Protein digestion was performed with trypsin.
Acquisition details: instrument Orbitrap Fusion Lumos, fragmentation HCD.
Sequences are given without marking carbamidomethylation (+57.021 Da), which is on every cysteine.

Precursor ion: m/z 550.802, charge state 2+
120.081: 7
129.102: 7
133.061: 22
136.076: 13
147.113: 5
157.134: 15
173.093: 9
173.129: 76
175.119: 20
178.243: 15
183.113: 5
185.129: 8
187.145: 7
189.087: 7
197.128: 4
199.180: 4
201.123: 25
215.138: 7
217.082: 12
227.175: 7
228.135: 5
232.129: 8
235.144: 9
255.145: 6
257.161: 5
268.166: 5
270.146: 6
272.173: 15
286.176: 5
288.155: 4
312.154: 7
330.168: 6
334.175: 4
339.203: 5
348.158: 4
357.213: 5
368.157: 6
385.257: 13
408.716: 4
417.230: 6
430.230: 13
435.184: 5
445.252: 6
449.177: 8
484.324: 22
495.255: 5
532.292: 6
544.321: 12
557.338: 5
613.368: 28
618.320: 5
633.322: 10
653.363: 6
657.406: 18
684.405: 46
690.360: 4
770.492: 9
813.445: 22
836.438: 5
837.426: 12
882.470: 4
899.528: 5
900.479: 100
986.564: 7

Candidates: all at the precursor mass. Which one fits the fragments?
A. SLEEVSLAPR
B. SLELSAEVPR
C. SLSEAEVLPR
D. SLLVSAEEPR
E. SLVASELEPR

Candidate C, SLSEAEVLPR. Matches among the b and y ions: 5 for A, 5 for B, 10 for C, 4 for D and 4 for E.

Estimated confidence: confident
Fragment ions: {"173.129": "a2+", "175.119": "y1+", "183.113": "b2-H2O+", "189.087": "int. SE-CO", "201.123": "b2+", "217.082": "int. SE", "255.145": "y2-NH3+", "270.146": "b3-H2O+", "272.173": "y2+", "288.155": "b3+", "312.154": "int. LSE-H2O", "330.168": "int. LSE", "385.257": "y3+", "484.324": "y4+", "613.368": "y5+", "684.405": "y6+", "813.445": "y7+", "882.470": "y8-H2O+", "900.479": "y8+"}